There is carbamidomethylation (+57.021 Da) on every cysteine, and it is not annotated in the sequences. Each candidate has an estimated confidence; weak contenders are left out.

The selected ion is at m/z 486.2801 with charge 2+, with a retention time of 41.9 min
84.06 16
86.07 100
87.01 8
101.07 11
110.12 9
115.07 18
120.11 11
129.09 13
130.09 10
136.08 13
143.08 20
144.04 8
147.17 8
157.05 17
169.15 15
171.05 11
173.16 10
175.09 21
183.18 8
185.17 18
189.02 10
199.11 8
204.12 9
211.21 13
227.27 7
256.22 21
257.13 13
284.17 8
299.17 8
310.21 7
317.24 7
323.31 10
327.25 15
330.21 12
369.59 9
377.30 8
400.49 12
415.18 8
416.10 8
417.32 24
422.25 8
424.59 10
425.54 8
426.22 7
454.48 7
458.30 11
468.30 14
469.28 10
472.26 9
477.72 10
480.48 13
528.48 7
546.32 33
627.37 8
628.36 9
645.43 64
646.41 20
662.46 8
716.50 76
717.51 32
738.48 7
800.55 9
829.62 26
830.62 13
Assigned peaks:
imm. L/I	86.07
a2	115.07
b2	143.08
y1	175.09
b3	256.22
b4-NH3	310.21
y5(2+)	323.31
b4	327.25
y3	417.32
b5	426.22
y4	546.32
y5-H2O	627.37
y5-NH3	628.36
y5	645.43
y5+i	646.41
y6	716.50
y6+i	717.51
y7	829.62
y7+i	830.62
First choice: AALAVELER (prob. 99%)
PTMs: none; Calculated mass: 970.5447 Da; Intensity explained: 53%; Bond coverage: 6 of 8; Organism: Toxoplasma gondii; Neutral mass: 970.546 Da; Stretches of unproven order: L7-E8

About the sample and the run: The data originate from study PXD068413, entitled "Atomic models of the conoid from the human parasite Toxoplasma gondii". The sample was sourced from Toxoplasma gondii. The protease here was trypsin. Analysis was carried out on Orbitrap Eclipse. Low-resolution MS/MS; allow 0.5 m/z on fragment masses.